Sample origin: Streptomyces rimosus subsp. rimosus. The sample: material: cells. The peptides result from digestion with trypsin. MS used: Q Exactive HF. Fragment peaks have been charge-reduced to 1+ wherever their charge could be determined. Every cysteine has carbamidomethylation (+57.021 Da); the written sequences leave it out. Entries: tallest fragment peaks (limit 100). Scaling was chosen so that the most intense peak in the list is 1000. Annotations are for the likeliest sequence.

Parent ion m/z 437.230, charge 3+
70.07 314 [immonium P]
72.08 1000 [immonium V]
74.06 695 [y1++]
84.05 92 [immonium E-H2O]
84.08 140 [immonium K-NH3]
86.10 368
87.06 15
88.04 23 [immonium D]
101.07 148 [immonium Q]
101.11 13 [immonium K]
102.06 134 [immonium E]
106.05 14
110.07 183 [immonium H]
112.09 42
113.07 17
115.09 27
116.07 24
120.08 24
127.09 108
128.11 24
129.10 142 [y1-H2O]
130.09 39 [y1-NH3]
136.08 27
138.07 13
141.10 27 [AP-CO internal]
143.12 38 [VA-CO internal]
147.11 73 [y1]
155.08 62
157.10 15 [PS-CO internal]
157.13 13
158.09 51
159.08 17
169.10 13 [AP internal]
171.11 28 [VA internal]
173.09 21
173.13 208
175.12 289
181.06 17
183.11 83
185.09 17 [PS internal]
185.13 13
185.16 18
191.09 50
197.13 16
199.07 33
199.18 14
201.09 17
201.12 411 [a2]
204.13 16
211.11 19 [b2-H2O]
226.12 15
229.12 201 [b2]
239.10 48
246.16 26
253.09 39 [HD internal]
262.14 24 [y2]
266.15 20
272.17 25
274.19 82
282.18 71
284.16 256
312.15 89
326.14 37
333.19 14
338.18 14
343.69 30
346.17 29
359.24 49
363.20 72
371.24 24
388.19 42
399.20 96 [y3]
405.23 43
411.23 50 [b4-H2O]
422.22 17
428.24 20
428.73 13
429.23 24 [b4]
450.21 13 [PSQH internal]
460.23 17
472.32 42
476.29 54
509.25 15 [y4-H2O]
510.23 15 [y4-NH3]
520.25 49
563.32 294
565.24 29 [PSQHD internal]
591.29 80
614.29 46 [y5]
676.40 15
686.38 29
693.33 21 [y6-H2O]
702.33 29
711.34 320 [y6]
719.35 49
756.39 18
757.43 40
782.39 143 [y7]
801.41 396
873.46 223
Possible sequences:
1) VEVTVAPSQHDK (prob. 0.99)
Modified residues: none | Intensity explained: 53% | Backbone bonds with an ion: 8 of 11 | Protein: Oxidoreductase (SRIMR7_22680, A0ABY3Z624) | Position in protein: 363-374 | Taxon: Streptomyces rimosus | Order taken from the database: V1-E2, V3-T4, S8-Q9